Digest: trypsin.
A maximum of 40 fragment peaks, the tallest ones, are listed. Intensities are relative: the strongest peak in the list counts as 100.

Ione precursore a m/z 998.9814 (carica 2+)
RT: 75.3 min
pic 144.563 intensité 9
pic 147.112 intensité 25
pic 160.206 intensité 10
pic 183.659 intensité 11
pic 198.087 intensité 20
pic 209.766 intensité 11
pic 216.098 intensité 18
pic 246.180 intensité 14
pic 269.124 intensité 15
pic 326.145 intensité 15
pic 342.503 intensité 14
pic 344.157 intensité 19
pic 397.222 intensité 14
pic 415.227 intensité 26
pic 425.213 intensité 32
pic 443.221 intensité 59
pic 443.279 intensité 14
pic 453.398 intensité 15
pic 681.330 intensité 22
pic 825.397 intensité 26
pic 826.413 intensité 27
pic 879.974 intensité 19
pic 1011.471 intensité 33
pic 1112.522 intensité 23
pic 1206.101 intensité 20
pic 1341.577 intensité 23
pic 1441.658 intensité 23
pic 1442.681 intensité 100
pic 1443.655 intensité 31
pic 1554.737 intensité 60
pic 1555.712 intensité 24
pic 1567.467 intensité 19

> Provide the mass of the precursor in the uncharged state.
1995.948 Da, found by subtracting 1.00728 from the m/z and multiplying the difference by 2.

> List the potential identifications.
- AGSAGVITNNTWGSGC(+57.02)AFVK: almost certain, 99%

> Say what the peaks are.
147.112 [y1], 198.087 [b3-18], 216.098 [b3], 246.180 [y2], 269.124 [b4-18], 326.145 [b5-18], 344.157 [b5], 415.227 [a6], 425.213 [b6-18], 443.221 [b6], 681.330 [y6], 825.397 [y8], 1011.471 [y9], 1112.522 [y10], 1441.658 [y13], 1554.737 [y14]

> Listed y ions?
y1, y2, y6, y8, y9, y10, y13 and y14.

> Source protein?
Helicobacter outer membrane protein (HPATCC43504_00452, A0AAD1DB07, Helicobacter pylori), residues 410 to 429 (other genes whose proteins hold it: 24).

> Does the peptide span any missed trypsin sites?
Missed sites: 0.